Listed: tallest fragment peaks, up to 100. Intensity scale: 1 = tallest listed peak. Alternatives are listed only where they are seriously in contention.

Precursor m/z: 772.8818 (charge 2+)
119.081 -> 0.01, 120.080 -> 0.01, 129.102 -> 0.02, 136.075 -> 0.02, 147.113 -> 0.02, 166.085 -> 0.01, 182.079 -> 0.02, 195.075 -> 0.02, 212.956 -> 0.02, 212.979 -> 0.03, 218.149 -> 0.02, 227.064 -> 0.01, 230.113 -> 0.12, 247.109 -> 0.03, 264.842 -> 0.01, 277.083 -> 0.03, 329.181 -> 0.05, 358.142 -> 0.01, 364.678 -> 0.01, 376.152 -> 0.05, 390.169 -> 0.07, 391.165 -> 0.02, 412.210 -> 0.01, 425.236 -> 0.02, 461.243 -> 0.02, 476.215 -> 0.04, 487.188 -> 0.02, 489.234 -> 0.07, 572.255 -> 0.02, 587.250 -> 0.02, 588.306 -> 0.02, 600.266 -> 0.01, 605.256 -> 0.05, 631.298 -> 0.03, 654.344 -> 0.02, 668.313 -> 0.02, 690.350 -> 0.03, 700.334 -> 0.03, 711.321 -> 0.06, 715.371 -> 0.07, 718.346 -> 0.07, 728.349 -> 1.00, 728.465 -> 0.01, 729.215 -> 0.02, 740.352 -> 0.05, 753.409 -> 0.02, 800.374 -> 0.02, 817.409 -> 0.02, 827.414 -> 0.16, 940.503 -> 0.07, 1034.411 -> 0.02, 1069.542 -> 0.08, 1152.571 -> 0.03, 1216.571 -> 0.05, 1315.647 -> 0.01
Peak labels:
y5: 631.298
y6: 728.349
y6^2+: 364.678
y7: 827.414
y8: 940.503
y9: 1069.542
y10: 1216.571
y11: 1315.647
b2: 230.113
b3: 329.181
b4: 476.215
b5: 605.256
b6: 718.346
b7: 817.409
y6-NH3: 711.321
b5-H2O: 587.250
b6-CH4SO: 654.344
b6-H2O: 700.334
b7-CH4SO: 753.409
b7-NH3: 800.374
a6: 690.350
internal VM[+15.9949]: 247.109
internal M[+15.9949]E: 277.083
internal VM[+15.9949]E-H2O: 358.142
internal VM[+15.9949]E: 376.152
internal M[+15.9949]EL: 390.169
internal VM[+15.9949]EL: 489.234
Suggested sequence: TQVM[+15.9949]ELVPPANC[+71.0371]R, secure
Molecular formula: C64H109N19O21S2 | Precursor mass error: +0.2 ppm | Explained intensity: 79% | Bonds covered: 7 of 12 | Protein: Guanidinoacetate N-methyltransferase (GAMT, Q2TBQ3) | Location: 209-221 | Measured neutral mass: 1543.749 Da | Residues the ladder does not order: T1-Q2, P9-R13

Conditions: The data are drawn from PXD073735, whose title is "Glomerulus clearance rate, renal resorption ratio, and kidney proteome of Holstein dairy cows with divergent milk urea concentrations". The sample was obtained from Bos taurus. Recorded for this sample: strain: German Holstein; material: kidney cortex and medulla; medium: total mixed ration, 15% crude protein. Proteins were subjected to digestion with trypsin. Run on Q Exactive HF.